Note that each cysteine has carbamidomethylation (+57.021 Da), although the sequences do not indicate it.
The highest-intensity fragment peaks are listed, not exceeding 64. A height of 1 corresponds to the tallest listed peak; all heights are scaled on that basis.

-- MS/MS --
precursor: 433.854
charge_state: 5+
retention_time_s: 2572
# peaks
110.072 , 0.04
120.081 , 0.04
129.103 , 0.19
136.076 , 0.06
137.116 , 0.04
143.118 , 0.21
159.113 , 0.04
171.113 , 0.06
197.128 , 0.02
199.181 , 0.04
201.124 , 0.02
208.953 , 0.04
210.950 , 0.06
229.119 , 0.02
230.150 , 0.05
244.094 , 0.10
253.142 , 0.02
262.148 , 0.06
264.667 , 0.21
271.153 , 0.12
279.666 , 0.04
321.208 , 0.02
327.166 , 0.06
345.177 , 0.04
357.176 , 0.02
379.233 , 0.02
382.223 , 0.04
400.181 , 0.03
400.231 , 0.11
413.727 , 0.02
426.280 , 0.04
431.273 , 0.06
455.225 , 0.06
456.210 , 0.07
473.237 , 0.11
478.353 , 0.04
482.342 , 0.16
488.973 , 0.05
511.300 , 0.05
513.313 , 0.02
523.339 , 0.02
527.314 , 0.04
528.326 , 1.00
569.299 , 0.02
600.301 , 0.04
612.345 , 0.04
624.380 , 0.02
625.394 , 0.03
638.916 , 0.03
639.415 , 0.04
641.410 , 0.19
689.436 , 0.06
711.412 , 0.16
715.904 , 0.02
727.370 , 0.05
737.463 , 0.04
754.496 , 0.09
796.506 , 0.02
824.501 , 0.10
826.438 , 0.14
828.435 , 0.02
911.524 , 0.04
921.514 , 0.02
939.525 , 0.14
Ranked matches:
- TKDQLDSTGRPLVILPQRK | 99%
Chemical formula: C94H165N29O29; Bonds covered: 12 of 18; Protein match: Transcription termination factor 2 (TTF2, Q9UNY4); Position in protein: 821-839
Marked peaks:
m/z 129.103: y(1)-H2O
m/z 201.124: internal LD-CO
m/z 229.119: internal LD
m/z 230.150: b(2)
m/z 244.094: internal DQ
m/z 264.667: y(4) 2+
m/z 321.208: y(5) 2+
m/z 327.166: b(3)-H2O
m/z 345.177: b(3)
m/z 357.176: internal DQL
m/z 382.223: internal PQR
m/z 426.280: y(11) 3+
m/z 431.273: y(3)
m/z 455.225: b(4)-H2O
m/z 456.210: b(4)-NH3
m/z 473.237: b(4)
m/z 488.973: y(13) 3+
m/z 511.300: y(4)-NH3
m/z 527.314: y(14) 3+
m/z 528.326: y(4)
m/z 569.299: b(5)-NH3
m/z 600.301: b(11) 2+
m/z 624.380: y(5)-NH3
m/z 638.916: y(11) 2+
m/z 639.415: y(11) 2+ isotope
m/z 641.410: y(5)
m/z 689.436: y(12) 2+
m/z 737.463: y(6)-NH3
m/z 754.496: y(6)

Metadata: Sample species: Homo sapiens. The sample: extract: whole proteome; method: triplex SILAC (light/medium/heavy), basic reversed-phase fractionation, Q Exactive; silac mix: light DMSO, medium lenalidomide 1 uM, heavy lenalidomide 10 uM; fraction: 08. The digesting enzyme was trypsin. Ions fragmented via HCD.